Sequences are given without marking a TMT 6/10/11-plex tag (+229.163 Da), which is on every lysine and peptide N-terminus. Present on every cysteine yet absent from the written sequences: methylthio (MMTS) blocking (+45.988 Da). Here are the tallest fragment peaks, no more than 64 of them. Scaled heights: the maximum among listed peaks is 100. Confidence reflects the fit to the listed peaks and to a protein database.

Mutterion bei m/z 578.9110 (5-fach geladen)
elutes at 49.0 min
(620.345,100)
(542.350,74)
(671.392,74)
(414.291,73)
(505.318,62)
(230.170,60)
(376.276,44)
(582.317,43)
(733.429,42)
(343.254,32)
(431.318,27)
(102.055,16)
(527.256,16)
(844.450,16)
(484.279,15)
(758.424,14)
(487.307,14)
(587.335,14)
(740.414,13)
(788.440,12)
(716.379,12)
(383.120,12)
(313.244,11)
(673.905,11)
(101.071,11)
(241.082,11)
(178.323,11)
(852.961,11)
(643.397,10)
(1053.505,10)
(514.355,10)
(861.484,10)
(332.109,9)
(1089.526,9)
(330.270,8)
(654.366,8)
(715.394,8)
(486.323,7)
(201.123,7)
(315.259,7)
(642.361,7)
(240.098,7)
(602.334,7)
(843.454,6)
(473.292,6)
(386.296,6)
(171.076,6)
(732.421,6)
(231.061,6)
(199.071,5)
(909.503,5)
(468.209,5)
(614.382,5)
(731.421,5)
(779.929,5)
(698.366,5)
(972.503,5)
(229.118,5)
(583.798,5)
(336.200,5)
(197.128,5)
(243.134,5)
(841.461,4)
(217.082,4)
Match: LAQEST(-h2o)MDVENDKQQLDEK (tentative); alternatively LAQESTMD(-h2o)VENDKQQLDEK (speculative); alternatively LAQES(-h2o)TMDVENDKQQLDEK (speculative)
Source protein: Myosin-1 (Myh1, Q5SX40); Protein's organism: Mus musculus
Identified fragments (first sequence):
m/z 101.071: imm. Q
m/z 102.055: imm. E
m/z 171.076: internal ST(-h2o)
m/z 199.071: internal ES-H2O
m/z 201.123: internal VE-CO
m/z 217.082: internal ES
m/z 229.118: internal VE
m/z 230.170: tag ion
m/z 315.259: a1
m/z 343.254: b1
m/z 376.276: y1
m/z 386.296: a2
m/z 414.291: b2
m/z 473.292: internal DK
m/z 486.323: internal KQ
m/z 487.307: y2-H2O
m/z 505.318: y2
m/z 514.355: a3
m/z 542.350: b3
m/z 587.335: internal NDK
m/z 602.334: y3-H2O
m/z 614.382: internal KQQ
m/z 620.345: y3
m/z 643.397: a4
m/z 654.366: b4-NH3
m/z 671.392: b4
m/z 673.905: y7++
m/z 715.394: internal NDKQ
m/z 716.379: internal ENDK
m/z 731.421: y8++
m/z 733.429: y4
m/z 740.414: b5-H2O
m/z 758.424: b5
m/z 779.929: y9-NH3++
m/z 788.440: y9++
m/z 841.461: b6
m/z 852.961: y10++
m/z 861.484: y5
m/z 972.503: b7

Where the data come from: The biological source of the sample is Mus musculus. Recorded for this sample: strain: C57BL/6J; material: quadriceps muscle; extract: TiO2 phosphopeptide enrichment (acetyl-lysine flow-through); sex: male; mixed groups: young, aged, aged + Corylin, pooled reference. Proteins were cut into peptides with trypsin. Instrument used: Orbitrap Fusion Lumos.